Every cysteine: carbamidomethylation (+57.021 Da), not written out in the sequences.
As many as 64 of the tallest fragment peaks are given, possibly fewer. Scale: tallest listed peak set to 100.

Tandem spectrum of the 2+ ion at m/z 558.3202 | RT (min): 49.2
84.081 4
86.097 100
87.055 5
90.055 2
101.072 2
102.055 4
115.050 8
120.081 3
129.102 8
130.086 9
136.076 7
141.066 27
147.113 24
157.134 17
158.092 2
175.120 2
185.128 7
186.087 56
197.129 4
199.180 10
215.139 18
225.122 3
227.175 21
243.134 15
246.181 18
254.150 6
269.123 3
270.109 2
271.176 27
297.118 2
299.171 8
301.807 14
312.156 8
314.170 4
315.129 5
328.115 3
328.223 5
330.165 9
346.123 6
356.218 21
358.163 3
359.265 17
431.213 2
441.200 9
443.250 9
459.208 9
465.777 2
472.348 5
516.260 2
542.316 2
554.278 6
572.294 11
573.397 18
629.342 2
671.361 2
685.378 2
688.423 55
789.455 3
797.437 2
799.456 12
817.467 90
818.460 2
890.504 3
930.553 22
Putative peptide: GGALEDTLLVK
Assignment confidence: 99%
Formula: C49H86N12O17
Calculated mass: 1114.6234 Da
Intensity explained: 81%
Bond coverage: 9 of 10
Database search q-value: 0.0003
From protein: T-complex protein 1 subunit epsilon (SMACR_06155, A0A8S8ZFU0)
Species: Sordaria macrospora
Neutral mass: 1114.626 Da
Termini: one end was not made by the enzyme
Order not shown by the fragments: none
Assignments: 84.08: immonium K-NH3; 86.10: immonium L/I; 87.06: a2; 102.06: immonium E; 115.05: b2; 129.10: y1-H2O; 130.09: y1-NH3; 147.11: y1; 157.13: internal AL-CO; 158.09: a3; 185.13: internal AL; 186.09: b3; 197.13: internal TL-H2O; 199.18: internal LL-CO; 215.14: internal TL; 225.12: internal LE-H2O; 227.18: internal LL; 243.13: internal LE; 246.18: y2; 271.18: a4; 299.17: b4; 312.16: internal DTL-H2O; 314.17: internal ALE; 328.12: internal EDT-H2O; 328.22: internal TLL; 330.17: internal DTL; 346.12: internal EDT; 358.16: internal LED; 359.27: y3; 443.25: internal DTLL; 459.21: internal LEDT; 465.78: y8^2; 472.35: y4; 573.40: y5; 688.42: y6; 799.46: y7-H2O; 817.47: y7; 930.55: y8

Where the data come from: Source species: Sordaria macrospora. Recorded for this sample: strain: R19027 (wild type); genotype: wild type; genome: PRJNA391581; material: mycelium; time: 7 days; medium: BMM liquid medium; method: trypsin digestion, pH 8. The digest was prepared with trypsin.